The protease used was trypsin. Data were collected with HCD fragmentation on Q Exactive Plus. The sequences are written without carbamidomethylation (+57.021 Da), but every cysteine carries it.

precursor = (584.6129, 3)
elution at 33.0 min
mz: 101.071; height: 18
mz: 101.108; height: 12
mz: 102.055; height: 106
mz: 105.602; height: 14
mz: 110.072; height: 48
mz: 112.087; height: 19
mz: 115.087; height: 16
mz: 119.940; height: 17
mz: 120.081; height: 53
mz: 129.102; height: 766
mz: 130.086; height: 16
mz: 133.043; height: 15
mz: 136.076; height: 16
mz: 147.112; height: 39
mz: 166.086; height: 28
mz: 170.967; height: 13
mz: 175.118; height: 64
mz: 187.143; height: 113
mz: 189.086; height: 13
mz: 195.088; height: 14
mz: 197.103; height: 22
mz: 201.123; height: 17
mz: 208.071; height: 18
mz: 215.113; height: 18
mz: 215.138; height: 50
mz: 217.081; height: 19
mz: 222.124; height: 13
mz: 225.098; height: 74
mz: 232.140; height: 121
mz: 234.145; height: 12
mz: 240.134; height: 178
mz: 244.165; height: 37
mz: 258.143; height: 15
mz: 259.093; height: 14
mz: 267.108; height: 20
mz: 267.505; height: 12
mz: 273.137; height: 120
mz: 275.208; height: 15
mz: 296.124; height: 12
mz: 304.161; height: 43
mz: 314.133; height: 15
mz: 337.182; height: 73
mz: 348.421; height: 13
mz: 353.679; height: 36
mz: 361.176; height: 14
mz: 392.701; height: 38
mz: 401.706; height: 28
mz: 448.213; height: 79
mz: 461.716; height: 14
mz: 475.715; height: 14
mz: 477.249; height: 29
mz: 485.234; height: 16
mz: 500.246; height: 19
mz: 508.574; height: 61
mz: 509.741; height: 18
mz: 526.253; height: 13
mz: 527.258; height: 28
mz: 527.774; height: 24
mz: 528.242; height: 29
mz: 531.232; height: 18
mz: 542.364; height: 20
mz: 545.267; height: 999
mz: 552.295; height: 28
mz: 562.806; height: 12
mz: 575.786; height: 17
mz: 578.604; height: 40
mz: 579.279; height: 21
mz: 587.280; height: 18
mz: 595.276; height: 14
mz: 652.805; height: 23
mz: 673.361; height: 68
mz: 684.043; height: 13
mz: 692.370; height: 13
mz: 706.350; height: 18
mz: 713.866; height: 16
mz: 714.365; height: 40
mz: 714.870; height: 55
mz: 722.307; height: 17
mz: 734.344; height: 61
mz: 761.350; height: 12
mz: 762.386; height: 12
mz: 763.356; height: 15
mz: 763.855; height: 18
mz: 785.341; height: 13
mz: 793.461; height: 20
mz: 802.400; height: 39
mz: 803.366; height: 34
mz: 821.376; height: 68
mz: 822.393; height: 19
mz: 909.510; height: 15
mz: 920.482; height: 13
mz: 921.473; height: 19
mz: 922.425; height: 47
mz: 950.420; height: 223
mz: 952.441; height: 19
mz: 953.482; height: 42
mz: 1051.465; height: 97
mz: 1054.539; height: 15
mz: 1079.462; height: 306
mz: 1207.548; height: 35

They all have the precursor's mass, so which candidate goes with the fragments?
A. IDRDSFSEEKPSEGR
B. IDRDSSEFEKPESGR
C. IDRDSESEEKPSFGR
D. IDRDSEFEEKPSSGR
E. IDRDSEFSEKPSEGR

Answer: A
For the b and y ions, the match counts are 19 for A, 17 for B, 7 for C, 4 for D and 17 for E.

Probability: 99%
Peak labels:
ion	m/z
y5	545.267
b9	1079.462
b8	950.420
int EK-H2O	240.134
y2	232.140
y5 2+	273.137
imm(E)	102.055
a9	1051.465
y4	448.213
y6 2+	337.182
y6	673.361
b7	821.376
y1	175.118
b6	734.344
y13 3+	508.574
imm(F)	120.081
a8	922.425
parent-H2O 3+	578.604
y7	802.400
y7-H2O 2+	392.701
b10	1207.548
b7-H2O	803.366
y5-NH3	528.242
y7 2+	401.706
y5-H2O	527.258
b11 2+	652.805
int SE	217.081
b4	500.246
imm(R-NH3)	112.087
a6	706.350
b5	587.280
y2-NH3	215.113
b9-H2O 2+	531.232
y9 2+	509.741
a2	201.123
int EK	258.143
int PSE	314.133
b10-H2O 2+	595.276
int EE	259.093
b8 2+	475.715
int SE-CO	189.086
imm(K)	101.108
int PSE-H2O	296.124